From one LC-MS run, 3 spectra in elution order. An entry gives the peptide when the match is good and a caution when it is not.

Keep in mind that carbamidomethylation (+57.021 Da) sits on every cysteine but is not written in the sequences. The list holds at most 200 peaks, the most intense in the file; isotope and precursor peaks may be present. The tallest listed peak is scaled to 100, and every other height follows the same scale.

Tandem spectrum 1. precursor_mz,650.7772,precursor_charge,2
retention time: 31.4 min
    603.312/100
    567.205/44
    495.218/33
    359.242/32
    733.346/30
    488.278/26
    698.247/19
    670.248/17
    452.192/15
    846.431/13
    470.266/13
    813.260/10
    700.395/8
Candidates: no confident match

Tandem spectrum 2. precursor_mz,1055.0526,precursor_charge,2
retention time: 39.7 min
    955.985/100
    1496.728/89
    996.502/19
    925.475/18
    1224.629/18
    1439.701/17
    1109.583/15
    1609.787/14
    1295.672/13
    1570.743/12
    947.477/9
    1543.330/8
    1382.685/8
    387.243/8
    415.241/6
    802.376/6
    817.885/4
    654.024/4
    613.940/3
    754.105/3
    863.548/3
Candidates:
1. VVPGFLGGSADLASSNM[Dioxidation]TLLK (favoured)
Fragment ions:
925.475 → y8
996.502 → y9
1109.583 → y10
1224.629 → y11
1295.672 → y12
1382.685 → y13
1439.701 → y14
1496.728 → y15
1609.787 → y16
955.985 → y19++
947.477 → y19-NH3++

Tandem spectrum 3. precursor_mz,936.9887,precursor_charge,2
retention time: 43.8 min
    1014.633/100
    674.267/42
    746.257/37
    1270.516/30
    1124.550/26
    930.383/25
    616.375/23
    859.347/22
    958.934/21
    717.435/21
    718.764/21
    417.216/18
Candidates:
1. SQYLDDIAILTGATVIR + an aluminium ion in place of three protons (+23.958 Da) (site open) (uncertain)
Fragment ions:
616.375 → y6
717.435 → y7
1014.633 → y10
746.257 → b6
859.347 → b7
930.383 → b8

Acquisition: Origin (species): Arabidopsis thaliana. Sample details: strain: Col-0; time: 2.5 weeks growth; medium: soil, 16 hour photoperiod. The proteins underwent trypsin digestion. Acquisition was done on Q Exactive.